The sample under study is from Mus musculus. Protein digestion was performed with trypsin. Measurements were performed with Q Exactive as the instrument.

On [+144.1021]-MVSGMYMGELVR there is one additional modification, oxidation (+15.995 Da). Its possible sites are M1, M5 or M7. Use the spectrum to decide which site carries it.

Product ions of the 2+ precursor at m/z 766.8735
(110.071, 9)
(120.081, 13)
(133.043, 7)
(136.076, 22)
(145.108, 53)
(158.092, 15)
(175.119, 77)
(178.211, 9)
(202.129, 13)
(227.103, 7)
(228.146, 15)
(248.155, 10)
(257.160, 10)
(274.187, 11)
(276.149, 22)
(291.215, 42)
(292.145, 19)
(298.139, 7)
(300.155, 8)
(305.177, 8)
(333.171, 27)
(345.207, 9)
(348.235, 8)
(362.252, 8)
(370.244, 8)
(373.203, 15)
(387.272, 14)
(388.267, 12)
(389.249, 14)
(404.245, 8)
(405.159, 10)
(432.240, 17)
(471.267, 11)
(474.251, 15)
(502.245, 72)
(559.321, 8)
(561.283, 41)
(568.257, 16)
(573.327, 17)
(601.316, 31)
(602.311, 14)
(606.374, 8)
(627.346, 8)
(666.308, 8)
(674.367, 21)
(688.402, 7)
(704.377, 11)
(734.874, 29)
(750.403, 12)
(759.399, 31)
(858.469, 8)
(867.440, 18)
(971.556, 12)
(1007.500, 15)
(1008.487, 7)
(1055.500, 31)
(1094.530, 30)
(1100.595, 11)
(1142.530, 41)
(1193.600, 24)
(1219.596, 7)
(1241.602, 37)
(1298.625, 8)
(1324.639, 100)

Checked against y9 at 1055.500, y10 at 1142.530 and y11 at 1241.602: M1 fits, no fit for M5. Placement on M1 fits y9 at 1055.500, y10 at 1142.530 and y11 at 1241.602; placement on M7 does not. The answer is M1, corresponding to [+144.1021]-M[+15.9949]VSGMYMGELVR.

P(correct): 0.99
Matched peaks:
  175.119 y1
  274.187 y2
  387.272 y3
  704.377 y6
  867.440 y7
  1055.500 y9
  1142.530 y10
  1241.602 y11
  292.145 b1
  666.308 b5
  158.092 y1-NH3
  257.160 y2-NH3
  370.244 y3-NH3
  373.203 b2-H2O
  471.267 b4-CH4SO
  602.311 b5-CH4SO
  734.874 precursor-CH4SO²⁺
  300.155 internal GEL
  136.076 imm(Y)
  145.108 tag ion